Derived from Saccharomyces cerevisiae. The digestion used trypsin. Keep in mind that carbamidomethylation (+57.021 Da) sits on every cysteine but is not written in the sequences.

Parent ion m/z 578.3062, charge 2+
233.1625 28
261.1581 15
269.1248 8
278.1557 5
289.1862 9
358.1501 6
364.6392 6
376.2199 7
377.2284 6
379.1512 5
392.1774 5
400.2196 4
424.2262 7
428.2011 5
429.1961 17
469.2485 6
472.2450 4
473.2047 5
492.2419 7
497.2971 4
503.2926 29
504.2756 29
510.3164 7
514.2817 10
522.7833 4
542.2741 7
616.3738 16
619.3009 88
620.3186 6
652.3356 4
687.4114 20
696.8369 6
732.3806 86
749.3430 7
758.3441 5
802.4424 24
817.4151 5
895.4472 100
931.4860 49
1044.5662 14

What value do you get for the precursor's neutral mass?
By the relation M = (m/z − 1.00728) × 2, M is 1154.598 Da.

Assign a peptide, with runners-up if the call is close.
FLYLDGASAAK [99%]

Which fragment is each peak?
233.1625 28 a2
261.1581 15 b2
269.1248 8 ?
278.1557 5 ?
289.1862 9 y3
358.1501 6 ?
364.6392 6 ?
376.2199 7 y4
377.2284 6 ?
379.1512 5 ?
392.1774 5 internal YLD
400.2196 4 ?
424.2262 7 b3
428.2011 5 ?
429.1961 17 ?
469.2485 6 ?
472.2450 4 ?
473.2047 5 ?
492.2419 7 ?
497.2971 4 ?
503.2926 29 ?
504.2756 29 y6
510.3164 7 ?
514.2817 10 ?
522.7833 4 ?
542.2741 7 ?
616.3738 16 ?
619.3009 88 y7
620.3186 6 ?
652.3356 4 b5
687.4114 20 ?
696.8369 6 ?
732.3806 86 y8
749.3430 7 ?
758.3441 5 ?
802.4424 24 ?
817.4151 5 ?
895.4472 100 y9
931.4860 49 ?
1044.5662 14 ?